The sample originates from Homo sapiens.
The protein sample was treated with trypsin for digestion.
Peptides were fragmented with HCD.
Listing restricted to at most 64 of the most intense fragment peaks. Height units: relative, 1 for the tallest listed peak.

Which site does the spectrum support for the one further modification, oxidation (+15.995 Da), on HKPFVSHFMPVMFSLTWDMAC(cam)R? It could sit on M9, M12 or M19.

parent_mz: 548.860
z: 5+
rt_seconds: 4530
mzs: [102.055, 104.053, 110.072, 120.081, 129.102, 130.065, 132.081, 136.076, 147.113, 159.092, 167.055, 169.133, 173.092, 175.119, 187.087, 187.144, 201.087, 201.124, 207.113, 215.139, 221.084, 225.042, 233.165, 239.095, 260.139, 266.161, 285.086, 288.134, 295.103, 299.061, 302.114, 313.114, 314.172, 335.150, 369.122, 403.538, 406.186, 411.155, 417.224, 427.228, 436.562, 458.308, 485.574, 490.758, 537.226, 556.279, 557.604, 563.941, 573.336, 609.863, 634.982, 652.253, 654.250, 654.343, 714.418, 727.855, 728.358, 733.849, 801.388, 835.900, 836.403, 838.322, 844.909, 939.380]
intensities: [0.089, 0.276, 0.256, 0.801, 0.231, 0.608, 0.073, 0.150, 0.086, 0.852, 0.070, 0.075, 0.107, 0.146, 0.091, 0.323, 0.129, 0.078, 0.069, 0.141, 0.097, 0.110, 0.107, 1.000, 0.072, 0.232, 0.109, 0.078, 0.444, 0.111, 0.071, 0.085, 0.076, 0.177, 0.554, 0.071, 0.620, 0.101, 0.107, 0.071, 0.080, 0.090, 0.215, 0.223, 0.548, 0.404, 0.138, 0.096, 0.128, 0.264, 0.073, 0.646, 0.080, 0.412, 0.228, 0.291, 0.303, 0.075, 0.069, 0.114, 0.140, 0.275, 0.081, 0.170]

Looking at b11+++ at 436.562, b9++ at 556.279 and b11++ at 654.343, the match is with M12, not with M9. The assignment to M12 agrees with y4 at 537.226, y5 at 652.253 and b12++ at 727.855, while the assignment to M19 does not. Site assignment: M12 (HKPFVSHFMPVM(ox)FSLTWDMAC(cam)R).

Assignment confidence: firm
Assignments: W immonium at 159.092; F immonium at 120.081; y5 at 652.253; y3 at 406.186; y4 at 537.226; b11++ at 654.343; b9++ at 556.279; int. LT-CO at 187.144; b12++ isotope at 728.358; b12++ at 727.855; M immonium at 104.053; H immonium at 110.072; b2 at 266.161; b8++ at 490.758; b12+++ at 485.574; y2 at 335.150; y7 at 939.380; y1 at 175.119; int. LT at 215.139; b14-H2O++ isotope at 836.403; b14-H2O++ at 835.900; b7++ at 417.224; y6-NH3++ at 411.155; b14++ at 844.909; b11+++ at 436.562; int. SL at 201.124; int. TW at 288.134; b16+++ at 634.982; int. TW-CO at 260.139; b10+++ at 403.538; int. WD at 302.114; b13++ at 801.388